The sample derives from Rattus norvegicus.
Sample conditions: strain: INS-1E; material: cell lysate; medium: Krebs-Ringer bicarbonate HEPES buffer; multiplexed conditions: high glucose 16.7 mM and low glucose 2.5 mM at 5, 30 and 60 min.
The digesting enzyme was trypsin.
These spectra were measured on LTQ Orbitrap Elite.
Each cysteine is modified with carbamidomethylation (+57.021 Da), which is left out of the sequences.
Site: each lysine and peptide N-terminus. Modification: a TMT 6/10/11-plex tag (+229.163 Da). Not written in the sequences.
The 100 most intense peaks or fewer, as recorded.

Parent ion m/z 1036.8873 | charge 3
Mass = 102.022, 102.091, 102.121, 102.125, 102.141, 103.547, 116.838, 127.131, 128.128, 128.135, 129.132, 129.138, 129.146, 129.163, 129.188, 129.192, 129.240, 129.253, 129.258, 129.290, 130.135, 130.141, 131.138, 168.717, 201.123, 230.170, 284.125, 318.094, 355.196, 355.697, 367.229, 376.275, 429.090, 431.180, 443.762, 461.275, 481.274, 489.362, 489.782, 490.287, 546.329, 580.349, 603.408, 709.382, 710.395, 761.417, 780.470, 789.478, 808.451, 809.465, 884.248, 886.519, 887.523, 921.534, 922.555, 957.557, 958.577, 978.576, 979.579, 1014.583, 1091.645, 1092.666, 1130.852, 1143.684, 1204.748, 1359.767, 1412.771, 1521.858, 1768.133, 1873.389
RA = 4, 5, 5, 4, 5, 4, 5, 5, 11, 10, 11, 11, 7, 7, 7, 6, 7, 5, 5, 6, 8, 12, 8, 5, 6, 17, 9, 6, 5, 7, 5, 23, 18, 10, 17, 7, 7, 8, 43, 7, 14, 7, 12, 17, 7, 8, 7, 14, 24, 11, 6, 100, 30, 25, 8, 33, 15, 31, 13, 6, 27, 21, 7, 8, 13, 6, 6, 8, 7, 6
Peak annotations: 376.275 = y1 +K; 489.362 = y2 +L; 603.408 = y3 +N; 789.478 = y5 +GE; 886.519 = y6 +P; 443.762 = y6++; 957.557 = y7 +A; 367.229 = b1 +H; 481.274 = b2 +N; 580.349 = b3 +V; 709.382 = b4 +E; 355.196 = b4++; 808.451 = b5 +V; 921.534 = b6 +L; 461.275 = b6++; 978.576 = b7 +G; 489.782 = b7++; 1091.645 = b8 +I; 546.329 = b8++; 1204.748 = b9 +L; 761.417 = b12++ +SDD; 201.123 = internal-LS; 284.125 = internal-PGE; 318.094 = internal-SDD; 431.180 = internal-LSDD; 230.170 = intact tag; 127.131 = reporter; 128.128 = reporter; 128.135 = reporter; 129.132 = reporter; 129.138 = reporter; 129.146 = reporter; 130.135 = reporter; 130.141 = reporter; 131.138 = reporter; 490.287 = b7++ 13C; 887.523 = y6 13C; 979.579 = b7 13C
Top candidate: HNVEVLGILSDDVETDSVAPGENLK
Chance of being right: 99%
Mods: only the fixed ones
Chemical formula: C129[13C]8H224N32[15N]2O47
Monoisotopic mass: 3107.6392 Da
Precursor mass error: +0.3 ppm
Cleavages seen: 16 of 24
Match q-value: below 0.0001
Protein: G1 to S phase transition 1 (Gspt1, M0RC00)
Taxon: Rattus norvegicus
Stretches of unproven order: S10-D12, V13-V18, G21-E22